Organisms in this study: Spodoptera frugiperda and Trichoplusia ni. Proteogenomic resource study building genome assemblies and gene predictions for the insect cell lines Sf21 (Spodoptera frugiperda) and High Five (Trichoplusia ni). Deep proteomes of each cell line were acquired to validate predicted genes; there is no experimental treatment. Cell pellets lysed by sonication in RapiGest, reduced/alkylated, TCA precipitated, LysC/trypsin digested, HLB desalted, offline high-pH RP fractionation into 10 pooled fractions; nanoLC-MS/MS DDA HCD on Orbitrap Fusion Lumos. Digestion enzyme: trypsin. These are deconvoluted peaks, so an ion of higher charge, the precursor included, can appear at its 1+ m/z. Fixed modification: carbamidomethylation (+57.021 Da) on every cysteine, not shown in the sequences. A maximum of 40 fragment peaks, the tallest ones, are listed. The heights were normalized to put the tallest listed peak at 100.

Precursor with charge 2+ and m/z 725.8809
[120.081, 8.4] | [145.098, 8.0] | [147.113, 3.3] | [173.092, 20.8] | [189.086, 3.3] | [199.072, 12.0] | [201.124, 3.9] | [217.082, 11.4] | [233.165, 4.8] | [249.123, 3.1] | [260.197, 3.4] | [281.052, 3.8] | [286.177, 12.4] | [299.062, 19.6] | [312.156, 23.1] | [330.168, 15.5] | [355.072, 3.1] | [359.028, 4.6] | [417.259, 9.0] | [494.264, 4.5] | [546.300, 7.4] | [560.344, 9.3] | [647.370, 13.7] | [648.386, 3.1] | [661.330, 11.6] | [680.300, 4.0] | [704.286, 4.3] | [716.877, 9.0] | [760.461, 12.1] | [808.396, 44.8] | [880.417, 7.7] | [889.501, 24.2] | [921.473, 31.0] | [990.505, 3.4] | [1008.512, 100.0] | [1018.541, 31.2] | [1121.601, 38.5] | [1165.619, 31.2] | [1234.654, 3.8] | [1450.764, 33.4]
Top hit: ESLLSLFDENRK, 99%
Mods: none
Calculated monoisotopic mass: 1449.7464 Da
Explained intensity: 61%
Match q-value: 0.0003
Measured neutral mass: 1449.747 Da
Residues the ladder does not order: E1-S2, N10-R11
Assigned peaks: 147.113 y1; 417.259 y3; 546.300 y4; 661.330 y5; 808.396 y6; 921.473 y7; 1008.512 y8; 1121.601 y9; 217.082 b2; 330.168 b3; 990.505 y8-H2O; 199.072 b2-H2O; 312.156 b3-H2O; 189.086 a2; 716.877 prec-H2O++; 1450.764 prec; 201.124 int(SL); 120.081 Imm-F